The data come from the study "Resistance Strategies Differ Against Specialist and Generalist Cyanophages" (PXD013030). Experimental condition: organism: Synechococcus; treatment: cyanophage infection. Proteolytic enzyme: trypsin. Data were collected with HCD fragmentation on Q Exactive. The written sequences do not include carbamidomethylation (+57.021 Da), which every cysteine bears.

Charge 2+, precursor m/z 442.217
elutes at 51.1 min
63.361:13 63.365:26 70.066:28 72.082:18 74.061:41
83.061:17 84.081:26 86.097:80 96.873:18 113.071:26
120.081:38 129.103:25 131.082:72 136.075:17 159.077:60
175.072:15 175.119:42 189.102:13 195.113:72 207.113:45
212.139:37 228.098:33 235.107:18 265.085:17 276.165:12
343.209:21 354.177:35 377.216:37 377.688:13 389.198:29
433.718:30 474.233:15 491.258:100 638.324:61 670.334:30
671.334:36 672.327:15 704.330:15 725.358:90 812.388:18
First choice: ASSFNTTR (confidence 99%)
Formula: C36H58N12O14
Monoisotopic mass: 882.4195 Da
Matched intensity: 54%
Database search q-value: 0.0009
Marked peaks:
63.361:13[unknown] 63.365:26[unknown] 70.066:28[unknown] 72.082:18[unknown] 74.061:41[imm(T)]
83.061:17[unknown] 84.081:26[unknown] 86.097:80[unknown] 96.873:18[unknown] 113.071:26[unknown]
120.081:38[imm(F)] 129.103:25[unknown] 131.082:72[a2] 136.075:17[unknown] 159.077:60[b2]
175.072:15[internal SS] 175.119:42[y1] 189.102:13[unknown] 195.113:72[unknown] 207.113:45[internal SF-28]
212.139:37[unknown] 228.098:33[b3-18] 235.107:18[internal SF] 265.085:17[unknown] 276.165:12[y2]
343.209:21[unknown] 354.177:35[y6-18^2] 377.216:37[y3] 377.688:13[unknown] 389.198:29[unknown]
433.718:30[unknown] 474.233:15[y4-17] 491.258:100[y4] 638.324:61[y5] 670.334:30[unknown]
671.334:36[unknown] 672.327:15[unknown] 704.330:15[unknown] 725.358:90[y6] 812.388:18[y7]